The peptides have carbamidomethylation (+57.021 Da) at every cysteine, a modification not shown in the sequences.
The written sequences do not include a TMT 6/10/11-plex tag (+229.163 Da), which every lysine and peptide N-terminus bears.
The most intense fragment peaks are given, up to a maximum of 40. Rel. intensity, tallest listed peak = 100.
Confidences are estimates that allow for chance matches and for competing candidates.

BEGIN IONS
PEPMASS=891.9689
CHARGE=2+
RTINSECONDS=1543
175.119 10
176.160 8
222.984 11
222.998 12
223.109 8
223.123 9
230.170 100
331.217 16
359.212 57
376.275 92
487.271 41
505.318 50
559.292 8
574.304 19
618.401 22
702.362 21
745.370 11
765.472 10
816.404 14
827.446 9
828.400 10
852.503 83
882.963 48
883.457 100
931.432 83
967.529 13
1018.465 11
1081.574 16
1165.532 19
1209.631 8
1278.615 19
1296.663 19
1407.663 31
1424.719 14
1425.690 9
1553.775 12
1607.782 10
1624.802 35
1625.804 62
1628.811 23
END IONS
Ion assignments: 376.275 y_1 +K, 505.318 y_2 +E, 618.401 y_3 +I, 765.472 y_4 +F, 852.503 y_5 +S, 967.529 y_6 +D, 1081.574 y_7 +N, 1209.631 y_8 +Q, 1296.663 y_9 +S, 1424.719 y_10 +Q, 359.212 b_1 +E, 487.271 b_2 +Q, 574.304 b_3 +S, 702.362 b_4 +Q, 816.404 b_5 +N, 931.432 b_6 +D, 1018.465 b_7 +S, 1165.532 b_8 +F, 1278.615 b_9 +I, 1407.663 b_10 +E, 331.217 a_1, 882.963 precursor-H2O 2+, 883.457 precursor-NH3 2+, 230.170 tag ion
Interpretation: EQSQNDSFIEK (confidence 0.99)
Monoisotopic mass: 1781.9201 Da; Precursor error: +1.7 ppm; Explained intensity: 79%; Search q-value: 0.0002; Order not shown by the fragments: none

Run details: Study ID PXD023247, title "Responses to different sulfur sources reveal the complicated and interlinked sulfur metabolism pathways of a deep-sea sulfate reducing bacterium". Taxonomy: Oceanidesulfovibrio marinus. The sample: run type: fraction series; strain: CS1; material: cells. Protein cleavage by trypsin. Fragmentation was carried out by HCD, with Q Exactive Plus as the instrument.